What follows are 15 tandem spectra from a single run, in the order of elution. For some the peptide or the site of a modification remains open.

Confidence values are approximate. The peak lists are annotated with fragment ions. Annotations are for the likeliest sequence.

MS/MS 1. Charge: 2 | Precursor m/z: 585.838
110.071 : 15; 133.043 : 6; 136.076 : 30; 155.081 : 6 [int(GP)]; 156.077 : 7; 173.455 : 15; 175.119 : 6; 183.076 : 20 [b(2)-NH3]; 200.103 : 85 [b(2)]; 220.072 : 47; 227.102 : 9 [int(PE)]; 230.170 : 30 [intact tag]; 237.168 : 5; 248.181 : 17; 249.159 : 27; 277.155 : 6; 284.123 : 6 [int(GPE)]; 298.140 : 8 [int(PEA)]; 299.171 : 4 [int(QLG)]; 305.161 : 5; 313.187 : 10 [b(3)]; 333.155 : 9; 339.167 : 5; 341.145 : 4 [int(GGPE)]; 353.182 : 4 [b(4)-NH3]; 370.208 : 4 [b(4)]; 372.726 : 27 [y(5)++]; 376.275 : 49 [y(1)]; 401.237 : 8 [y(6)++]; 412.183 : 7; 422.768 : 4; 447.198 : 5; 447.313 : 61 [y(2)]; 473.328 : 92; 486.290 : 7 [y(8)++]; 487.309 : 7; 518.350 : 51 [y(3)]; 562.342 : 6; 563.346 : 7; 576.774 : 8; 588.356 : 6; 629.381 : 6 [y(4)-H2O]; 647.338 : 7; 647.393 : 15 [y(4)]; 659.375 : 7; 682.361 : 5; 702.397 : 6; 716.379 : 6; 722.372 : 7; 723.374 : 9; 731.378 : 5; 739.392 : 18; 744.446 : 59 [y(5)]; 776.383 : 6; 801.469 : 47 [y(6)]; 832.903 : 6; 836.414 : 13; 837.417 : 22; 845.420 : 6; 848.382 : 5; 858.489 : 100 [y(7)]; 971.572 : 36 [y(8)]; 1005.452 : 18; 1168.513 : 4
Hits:
#1 AQLGGPEAAK[+229.1629] (near certain)
Backbone bonds with an ion: 8 of 9

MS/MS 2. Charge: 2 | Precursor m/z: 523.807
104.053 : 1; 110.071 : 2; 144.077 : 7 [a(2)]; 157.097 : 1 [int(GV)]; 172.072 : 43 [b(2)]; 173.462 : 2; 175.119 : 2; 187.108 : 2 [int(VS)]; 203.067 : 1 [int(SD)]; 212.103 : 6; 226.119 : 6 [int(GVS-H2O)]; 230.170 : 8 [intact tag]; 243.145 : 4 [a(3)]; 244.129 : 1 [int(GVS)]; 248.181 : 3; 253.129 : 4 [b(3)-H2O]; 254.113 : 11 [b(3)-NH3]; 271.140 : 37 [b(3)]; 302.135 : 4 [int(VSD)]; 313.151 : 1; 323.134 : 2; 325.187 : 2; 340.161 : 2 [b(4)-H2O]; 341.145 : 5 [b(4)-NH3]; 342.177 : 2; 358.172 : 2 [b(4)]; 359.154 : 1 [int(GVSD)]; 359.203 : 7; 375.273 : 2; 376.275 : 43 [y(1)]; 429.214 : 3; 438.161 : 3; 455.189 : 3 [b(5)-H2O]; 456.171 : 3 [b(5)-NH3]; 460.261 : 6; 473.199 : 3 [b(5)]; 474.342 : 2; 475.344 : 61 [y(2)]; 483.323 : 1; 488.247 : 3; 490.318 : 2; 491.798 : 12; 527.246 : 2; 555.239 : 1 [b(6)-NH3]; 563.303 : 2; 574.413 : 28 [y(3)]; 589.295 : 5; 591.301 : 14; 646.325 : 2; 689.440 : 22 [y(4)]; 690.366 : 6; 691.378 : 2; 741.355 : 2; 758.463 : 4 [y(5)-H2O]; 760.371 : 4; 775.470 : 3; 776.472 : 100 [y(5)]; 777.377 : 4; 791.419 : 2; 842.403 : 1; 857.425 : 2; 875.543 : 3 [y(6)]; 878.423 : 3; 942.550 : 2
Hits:
#1 NGVSDVVK[+229.1629] (near certain)
Backbone bonds with an ion: 6 of 7

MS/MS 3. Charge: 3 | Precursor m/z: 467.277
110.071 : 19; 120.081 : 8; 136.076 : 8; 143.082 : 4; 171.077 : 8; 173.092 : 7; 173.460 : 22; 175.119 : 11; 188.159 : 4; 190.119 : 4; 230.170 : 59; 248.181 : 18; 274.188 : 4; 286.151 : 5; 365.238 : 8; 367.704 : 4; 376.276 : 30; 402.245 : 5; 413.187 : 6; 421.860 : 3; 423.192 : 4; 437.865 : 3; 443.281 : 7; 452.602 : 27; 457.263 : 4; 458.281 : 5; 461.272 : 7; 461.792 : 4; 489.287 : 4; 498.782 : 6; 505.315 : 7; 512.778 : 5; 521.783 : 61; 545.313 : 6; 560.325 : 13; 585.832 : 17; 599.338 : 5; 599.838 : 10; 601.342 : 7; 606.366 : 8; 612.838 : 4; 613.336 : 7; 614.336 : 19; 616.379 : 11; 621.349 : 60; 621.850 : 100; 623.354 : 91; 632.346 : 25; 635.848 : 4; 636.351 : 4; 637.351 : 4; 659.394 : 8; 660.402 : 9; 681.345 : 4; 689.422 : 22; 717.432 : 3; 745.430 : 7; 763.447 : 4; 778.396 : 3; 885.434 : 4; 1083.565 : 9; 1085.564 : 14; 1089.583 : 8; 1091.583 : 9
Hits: no peptide assigned

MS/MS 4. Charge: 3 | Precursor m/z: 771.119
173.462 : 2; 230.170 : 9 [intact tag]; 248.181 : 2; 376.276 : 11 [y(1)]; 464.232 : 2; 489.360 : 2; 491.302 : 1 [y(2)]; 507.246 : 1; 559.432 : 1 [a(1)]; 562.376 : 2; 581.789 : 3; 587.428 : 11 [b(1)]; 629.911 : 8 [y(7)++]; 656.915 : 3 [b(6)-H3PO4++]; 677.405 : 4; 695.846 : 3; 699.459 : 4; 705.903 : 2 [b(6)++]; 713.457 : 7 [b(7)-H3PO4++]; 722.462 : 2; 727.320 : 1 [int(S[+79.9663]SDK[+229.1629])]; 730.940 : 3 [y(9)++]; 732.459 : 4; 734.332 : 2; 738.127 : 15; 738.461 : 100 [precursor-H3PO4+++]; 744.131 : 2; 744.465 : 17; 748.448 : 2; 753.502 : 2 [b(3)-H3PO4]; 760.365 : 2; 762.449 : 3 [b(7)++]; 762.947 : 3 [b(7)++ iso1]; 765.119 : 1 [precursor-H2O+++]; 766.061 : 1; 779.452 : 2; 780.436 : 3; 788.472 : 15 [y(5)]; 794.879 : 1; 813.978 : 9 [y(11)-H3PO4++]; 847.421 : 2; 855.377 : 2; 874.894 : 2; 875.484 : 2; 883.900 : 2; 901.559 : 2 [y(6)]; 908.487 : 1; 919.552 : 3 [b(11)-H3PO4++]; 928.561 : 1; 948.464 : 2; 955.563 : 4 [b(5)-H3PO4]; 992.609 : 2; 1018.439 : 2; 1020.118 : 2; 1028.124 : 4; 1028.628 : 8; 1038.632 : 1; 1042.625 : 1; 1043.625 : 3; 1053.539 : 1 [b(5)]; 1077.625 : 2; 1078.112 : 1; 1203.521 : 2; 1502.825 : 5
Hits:
#1 [+229.1629]-K[+229.1629]PS[+79.9663]SDK[+229.1629]IPSIDK[+229.1629] (very likely)
#2 [+229.1629]-K[+229.1629]PSS[+79.9663]DK[+229.1629]IPSIDK[+229.1629] (long shot)
These differ only in where the modification sits.
Backbone bonds with an ion: 7 of 11

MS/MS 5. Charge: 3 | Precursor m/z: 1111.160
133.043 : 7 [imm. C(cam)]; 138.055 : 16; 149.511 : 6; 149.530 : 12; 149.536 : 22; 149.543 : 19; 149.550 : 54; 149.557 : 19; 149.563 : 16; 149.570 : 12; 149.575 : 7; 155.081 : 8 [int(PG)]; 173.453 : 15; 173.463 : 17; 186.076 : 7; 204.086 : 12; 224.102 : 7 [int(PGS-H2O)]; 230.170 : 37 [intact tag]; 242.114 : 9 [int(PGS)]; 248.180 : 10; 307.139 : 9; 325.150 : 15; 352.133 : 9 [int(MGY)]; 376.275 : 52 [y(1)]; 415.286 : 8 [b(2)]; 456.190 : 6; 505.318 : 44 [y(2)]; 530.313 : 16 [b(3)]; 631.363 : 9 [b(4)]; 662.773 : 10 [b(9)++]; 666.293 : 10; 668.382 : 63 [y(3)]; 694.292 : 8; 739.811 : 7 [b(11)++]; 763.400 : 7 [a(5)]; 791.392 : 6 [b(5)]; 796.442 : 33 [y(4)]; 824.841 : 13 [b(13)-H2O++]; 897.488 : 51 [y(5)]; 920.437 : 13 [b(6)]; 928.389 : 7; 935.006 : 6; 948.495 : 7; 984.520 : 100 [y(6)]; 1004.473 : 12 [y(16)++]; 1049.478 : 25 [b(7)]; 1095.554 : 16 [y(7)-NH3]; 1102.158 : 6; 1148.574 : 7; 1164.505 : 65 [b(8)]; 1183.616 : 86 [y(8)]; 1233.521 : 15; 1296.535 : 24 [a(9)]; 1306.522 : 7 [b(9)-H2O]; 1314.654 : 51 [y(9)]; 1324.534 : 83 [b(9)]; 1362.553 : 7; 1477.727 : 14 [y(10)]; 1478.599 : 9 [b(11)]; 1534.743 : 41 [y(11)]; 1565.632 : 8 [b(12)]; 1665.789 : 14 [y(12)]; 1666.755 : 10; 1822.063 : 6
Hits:
#1 GK[+229.1629]DTC[+57.0215]EEDC[+57.0215]PGSTMGYMAQSTQYEK[+229.1629] (near certain)
Backbone bonds with an ion: 21 of 24

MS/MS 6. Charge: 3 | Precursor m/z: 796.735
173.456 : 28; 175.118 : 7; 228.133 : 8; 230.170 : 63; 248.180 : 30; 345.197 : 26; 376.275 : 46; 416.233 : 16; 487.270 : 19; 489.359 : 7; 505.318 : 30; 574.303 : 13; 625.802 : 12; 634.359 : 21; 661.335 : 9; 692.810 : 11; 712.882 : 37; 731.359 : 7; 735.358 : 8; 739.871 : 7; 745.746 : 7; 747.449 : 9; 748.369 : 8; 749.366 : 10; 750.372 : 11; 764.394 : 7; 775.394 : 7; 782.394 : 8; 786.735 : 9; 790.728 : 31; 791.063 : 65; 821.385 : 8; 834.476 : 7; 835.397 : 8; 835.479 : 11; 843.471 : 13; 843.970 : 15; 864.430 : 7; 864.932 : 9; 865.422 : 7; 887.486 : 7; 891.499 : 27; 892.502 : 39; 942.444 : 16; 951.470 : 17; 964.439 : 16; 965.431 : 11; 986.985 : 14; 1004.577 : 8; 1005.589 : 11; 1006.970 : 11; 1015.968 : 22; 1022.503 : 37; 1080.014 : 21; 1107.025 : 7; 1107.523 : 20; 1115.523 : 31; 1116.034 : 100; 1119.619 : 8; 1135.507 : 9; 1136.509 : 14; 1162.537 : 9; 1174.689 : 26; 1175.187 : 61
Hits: unassigned

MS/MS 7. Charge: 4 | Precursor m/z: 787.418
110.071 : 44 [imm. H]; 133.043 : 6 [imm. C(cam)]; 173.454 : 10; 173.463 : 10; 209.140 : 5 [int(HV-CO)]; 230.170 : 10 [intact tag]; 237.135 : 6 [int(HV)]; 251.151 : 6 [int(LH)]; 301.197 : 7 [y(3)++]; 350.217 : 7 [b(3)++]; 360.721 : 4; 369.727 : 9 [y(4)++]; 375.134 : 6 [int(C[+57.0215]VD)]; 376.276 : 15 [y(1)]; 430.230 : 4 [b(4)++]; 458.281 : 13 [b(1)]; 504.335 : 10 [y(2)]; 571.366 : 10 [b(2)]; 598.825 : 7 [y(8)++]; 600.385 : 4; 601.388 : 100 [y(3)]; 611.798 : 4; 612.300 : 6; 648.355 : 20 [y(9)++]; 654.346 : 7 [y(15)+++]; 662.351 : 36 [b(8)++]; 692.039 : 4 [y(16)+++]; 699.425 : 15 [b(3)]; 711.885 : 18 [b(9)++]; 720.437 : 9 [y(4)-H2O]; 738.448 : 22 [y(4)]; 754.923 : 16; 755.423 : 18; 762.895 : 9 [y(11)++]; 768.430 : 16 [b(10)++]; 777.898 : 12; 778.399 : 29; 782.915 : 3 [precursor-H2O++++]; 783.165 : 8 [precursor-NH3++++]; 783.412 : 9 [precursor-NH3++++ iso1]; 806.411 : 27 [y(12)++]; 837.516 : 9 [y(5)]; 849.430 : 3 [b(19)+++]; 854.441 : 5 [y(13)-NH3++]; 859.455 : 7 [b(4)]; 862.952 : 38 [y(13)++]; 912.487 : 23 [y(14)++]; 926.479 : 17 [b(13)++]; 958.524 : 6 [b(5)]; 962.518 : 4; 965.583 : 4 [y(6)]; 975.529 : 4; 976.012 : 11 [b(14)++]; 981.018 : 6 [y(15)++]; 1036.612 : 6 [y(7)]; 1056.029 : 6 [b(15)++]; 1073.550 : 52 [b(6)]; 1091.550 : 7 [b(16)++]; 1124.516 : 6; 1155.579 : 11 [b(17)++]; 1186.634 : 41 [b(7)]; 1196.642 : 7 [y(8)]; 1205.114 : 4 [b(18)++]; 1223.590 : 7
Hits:
#1 [+229.1629]-K[+100.0160]LQC[+57.0215]VDLHVISNDVC[+57.0215]AQVHPQK[+229.1629] (very likely)
Backbone bonds with an ion: 20 of 21

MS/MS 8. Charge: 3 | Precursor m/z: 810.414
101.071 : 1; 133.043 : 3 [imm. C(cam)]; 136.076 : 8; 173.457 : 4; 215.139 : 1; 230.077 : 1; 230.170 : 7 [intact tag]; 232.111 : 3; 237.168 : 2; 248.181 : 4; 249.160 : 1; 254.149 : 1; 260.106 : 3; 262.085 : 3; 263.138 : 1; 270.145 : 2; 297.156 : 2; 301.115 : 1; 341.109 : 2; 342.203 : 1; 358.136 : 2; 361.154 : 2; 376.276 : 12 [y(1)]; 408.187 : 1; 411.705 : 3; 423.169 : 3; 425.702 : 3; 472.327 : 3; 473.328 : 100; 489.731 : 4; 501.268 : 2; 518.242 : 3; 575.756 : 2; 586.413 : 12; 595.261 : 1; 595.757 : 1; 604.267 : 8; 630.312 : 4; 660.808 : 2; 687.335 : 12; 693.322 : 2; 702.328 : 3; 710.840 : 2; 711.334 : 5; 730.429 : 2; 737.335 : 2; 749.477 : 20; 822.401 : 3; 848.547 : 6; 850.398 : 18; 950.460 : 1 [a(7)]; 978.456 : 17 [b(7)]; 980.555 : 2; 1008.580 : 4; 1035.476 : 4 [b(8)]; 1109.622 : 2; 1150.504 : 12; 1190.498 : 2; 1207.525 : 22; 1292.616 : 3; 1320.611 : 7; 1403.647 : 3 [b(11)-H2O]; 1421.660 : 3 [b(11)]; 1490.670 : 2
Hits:
#1 [+229.1629]-SNNM[+15.9949]ATNGC[+57.0215]ILLGETTEK[+229.1629] picked at isotope +2 (toss-up)

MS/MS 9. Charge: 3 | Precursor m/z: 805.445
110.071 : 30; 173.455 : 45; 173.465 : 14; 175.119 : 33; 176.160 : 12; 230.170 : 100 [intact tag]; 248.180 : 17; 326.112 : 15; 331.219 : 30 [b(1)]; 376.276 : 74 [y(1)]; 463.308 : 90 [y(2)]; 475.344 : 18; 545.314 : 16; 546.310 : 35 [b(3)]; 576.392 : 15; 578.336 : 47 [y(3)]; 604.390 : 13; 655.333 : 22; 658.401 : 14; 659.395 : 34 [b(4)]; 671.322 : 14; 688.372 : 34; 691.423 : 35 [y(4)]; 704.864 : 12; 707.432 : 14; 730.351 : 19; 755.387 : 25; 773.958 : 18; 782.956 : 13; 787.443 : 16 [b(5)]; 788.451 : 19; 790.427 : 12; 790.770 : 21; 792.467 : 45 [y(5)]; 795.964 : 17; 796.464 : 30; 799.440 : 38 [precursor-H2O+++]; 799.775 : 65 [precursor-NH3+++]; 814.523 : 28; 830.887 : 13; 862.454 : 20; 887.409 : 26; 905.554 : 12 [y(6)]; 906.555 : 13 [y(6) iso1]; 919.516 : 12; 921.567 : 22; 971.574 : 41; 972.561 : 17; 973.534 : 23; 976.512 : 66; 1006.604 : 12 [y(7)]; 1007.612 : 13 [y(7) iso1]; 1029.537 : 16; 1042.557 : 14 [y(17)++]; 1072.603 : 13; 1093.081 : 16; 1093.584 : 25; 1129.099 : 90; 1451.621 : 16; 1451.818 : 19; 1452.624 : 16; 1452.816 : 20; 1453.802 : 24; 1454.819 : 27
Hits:
#1 [+229.1629]-TSQIQGQVSEVTLTLDSK[+229.1629], carrying a sodium ion in place of a proton (+21.982 Da) at an undetermined site (very likely)

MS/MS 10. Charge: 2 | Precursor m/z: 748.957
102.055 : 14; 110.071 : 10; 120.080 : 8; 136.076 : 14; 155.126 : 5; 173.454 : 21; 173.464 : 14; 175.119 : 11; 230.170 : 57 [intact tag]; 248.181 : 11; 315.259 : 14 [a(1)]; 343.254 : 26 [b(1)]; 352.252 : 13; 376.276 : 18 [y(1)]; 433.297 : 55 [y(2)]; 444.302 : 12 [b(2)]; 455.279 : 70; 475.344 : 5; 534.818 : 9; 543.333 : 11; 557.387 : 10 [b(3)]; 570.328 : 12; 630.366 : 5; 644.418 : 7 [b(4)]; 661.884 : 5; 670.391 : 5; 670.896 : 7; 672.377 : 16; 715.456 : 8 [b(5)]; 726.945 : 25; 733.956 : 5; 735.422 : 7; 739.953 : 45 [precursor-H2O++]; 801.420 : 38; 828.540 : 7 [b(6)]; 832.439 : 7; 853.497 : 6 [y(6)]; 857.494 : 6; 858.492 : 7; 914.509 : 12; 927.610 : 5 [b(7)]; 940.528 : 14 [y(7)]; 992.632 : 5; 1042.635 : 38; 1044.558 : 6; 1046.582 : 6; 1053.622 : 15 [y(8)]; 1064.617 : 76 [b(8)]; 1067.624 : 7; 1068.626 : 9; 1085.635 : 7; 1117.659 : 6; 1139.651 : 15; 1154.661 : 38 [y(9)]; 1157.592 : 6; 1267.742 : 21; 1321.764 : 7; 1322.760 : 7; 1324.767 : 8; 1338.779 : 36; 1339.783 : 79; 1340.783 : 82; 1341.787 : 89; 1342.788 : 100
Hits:
#1 [+229.1629]-LTLSALVDGK[+229.1629] with a sodium ion in place of a proton (+21.982 Da); the site is not settled (very likely)

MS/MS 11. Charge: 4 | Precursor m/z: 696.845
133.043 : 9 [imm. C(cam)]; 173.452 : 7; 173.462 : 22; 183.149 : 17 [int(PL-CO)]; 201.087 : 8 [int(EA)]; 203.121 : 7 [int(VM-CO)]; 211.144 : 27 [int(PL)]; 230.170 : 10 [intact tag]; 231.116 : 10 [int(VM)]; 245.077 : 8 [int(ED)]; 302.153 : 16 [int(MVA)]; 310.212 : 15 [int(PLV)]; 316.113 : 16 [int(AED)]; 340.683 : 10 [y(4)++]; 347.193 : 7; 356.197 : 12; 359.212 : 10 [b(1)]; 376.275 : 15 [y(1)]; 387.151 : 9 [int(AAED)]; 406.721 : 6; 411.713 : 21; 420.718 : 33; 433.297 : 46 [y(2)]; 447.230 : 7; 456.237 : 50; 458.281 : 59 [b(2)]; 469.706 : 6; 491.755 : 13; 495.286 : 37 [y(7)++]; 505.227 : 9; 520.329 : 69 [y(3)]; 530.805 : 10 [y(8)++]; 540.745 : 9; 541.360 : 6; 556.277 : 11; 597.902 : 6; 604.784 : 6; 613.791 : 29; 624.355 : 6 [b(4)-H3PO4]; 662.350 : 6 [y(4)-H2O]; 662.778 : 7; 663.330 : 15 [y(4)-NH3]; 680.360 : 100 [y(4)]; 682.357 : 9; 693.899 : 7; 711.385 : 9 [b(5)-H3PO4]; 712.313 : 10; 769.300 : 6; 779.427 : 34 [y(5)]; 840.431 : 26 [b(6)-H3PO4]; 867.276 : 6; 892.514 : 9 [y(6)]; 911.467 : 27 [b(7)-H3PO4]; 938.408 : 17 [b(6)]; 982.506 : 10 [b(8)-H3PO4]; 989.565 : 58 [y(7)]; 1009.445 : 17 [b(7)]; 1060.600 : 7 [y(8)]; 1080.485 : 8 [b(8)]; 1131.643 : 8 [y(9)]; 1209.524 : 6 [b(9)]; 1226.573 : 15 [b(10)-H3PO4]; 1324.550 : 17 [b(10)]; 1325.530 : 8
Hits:
#1 [+229.1629]-EVPS[+79.9663]SEAAEDVMVAAPLVC[+57.0215]SGK[+229.1629] (likely)
#2 [+229.1629]-EVPSS[+79.9663]EAAEDVMVAAPLVC[+57.0215]SGK[+229.1629] (long shot)
These differ only in where the modification sits.

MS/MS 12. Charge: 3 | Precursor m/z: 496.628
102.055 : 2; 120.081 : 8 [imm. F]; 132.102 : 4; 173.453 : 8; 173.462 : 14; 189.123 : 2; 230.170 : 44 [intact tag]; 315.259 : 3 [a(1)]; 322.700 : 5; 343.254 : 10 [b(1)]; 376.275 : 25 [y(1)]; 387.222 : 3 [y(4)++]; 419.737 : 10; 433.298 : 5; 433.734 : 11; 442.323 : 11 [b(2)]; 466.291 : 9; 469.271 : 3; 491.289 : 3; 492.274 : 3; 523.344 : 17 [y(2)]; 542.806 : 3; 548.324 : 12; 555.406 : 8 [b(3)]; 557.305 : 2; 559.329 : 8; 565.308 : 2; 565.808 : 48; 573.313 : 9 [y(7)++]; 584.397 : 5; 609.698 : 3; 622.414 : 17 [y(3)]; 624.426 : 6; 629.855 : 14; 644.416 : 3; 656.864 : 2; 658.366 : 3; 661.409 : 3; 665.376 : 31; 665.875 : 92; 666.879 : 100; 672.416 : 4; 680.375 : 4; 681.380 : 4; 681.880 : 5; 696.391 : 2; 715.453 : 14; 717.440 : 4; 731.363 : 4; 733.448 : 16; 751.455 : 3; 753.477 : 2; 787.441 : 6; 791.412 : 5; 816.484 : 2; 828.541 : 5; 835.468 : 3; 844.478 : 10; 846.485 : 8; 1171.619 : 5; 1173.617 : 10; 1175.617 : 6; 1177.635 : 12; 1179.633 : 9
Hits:
#1 [+229.1629]-LVLC[+57.0215]EVFK[+229.1629] with a sodium ion in place of a proton (+21.982 Da); the site is not settled (very likely)

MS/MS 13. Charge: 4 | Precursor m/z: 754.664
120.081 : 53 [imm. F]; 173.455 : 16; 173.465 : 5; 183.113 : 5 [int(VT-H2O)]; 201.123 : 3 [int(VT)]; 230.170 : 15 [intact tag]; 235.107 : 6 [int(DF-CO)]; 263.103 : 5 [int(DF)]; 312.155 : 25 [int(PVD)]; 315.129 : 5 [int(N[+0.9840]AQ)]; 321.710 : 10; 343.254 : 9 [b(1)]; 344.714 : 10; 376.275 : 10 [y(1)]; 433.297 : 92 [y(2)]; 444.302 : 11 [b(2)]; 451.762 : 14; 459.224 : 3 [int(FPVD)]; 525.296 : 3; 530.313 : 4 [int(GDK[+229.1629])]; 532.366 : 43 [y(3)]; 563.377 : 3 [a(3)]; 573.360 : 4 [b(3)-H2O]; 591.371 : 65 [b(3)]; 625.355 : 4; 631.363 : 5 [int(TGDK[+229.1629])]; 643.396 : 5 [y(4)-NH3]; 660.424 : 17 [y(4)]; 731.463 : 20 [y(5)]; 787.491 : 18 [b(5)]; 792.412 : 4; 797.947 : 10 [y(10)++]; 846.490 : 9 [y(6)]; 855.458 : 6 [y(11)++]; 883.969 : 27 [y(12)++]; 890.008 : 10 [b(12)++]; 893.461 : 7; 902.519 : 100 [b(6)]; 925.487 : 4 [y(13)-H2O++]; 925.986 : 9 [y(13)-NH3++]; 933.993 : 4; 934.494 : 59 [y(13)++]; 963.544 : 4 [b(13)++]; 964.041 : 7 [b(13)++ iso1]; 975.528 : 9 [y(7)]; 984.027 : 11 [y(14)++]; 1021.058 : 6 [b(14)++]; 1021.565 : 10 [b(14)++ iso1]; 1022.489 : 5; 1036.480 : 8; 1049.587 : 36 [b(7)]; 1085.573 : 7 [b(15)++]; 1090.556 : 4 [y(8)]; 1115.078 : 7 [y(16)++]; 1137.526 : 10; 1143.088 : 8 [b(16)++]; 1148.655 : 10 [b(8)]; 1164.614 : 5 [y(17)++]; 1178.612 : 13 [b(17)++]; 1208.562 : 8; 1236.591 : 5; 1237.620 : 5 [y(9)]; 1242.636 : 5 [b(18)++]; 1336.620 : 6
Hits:
#1 [+229.1629]-ITFPVDFVTGDK[+229.1629]FDEN[+0.9840]AQVGK[+229.1629] (near certain)
Backbone bonds with an ion: 20 of 20

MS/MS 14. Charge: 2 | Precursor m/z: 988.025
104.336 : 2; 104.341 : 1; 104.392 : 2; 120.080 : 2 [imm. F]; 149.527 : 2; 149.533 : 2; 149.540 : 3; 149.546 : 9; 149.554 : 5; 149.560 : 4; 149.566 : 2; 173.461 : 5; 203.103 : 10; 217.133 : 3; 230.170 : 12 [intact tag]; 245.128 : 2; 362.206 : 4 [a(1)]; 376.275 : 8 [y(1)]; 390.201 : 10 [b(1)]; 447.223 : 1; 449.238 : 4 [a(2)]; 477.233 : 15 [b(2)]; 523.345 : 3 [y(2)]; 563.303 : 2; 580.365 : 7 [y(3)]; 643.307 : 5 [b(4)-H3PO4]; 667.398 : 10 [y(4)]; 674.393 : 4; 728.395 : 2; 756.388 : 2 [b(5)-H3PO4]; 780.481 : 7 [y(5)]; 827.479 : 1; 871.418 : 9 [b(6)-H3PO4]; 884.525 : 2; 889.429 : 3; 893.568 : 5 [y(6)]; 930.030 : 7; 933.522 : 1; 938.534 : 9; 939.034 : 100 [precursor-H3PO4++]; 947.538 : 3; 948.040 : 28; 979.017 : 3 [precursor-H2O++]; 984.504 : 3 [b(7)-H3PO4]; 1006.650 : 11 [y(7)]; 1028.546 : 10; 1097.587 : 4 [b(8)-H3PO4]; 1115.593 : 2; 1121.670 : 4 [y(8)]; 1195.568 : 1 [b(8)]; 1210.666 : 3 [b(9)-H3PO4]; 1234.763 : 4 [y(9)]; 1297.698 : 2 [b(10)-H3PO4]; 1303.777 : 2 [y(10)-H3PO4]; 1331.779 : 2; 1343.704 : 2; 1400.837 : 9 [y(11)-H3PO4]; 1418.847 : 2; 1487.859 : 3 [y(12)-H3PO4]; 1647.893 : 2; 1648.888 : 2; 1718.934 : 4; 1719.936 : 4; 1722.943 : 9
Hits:
#1 [+229.1629]-C[+57.0215]SPS[+79.9663]LDLLLSGFK[+229.1629] (near certain)
Backbone bonds with an ion: 11 of 12

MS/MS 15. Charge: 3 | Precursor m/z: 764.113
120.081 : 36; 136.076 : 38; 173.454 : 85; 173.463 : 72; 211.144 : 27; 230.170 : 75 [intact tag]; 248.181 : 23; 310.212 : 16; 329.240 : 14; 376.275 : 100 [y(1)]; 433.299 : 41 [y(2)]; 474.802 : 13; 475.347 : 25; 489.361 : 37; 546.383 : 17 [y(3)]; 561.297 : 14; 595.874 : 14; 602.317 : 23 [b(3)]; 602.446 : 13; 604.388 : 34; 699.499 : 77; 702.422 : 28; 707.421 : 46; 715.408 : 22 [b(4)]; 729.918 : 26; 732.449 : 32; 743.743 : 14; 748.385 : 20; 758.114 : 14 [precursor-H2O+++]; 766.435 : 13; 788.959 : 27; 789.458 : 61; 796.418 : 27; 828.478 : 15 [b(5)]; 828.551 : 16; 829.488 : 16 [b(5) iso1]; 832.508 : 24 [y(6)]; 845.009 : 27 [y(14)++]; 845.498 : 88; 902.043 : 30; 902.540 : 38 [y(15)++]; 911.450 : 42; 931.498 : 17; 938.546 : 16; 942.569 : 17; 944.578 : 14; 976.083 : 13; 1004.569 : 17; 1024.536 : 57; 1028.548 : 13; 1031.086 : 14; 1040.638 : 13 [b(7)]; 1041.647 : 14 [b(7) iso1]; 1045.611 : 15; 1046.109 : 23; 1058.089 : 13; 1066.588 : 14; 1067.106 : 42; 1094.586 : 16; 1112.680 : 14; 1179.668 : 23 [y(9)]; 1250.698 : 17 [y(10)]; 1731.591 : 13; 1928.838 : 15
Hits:
#1 [+229.1629]-WADLLLVAPLDANTLGK[+229.1629] + a sodium ion in place of a proton (+21.982 Da) (site open) (very likely)

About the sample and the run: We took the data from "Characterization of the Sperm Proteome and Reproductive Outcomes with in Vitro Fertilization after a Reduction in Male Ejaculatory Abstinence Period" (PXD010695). The origin of the sample is Homo sapiens. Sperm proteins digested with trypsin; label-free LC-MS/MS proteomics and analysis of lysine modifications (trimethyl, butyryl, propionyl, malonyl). Sample conditions: material: sperm from semen; clinical group: normal. Proteins were digested with trypsin. How were the spectra acquired? On Orbitrap Fusion, using HCD.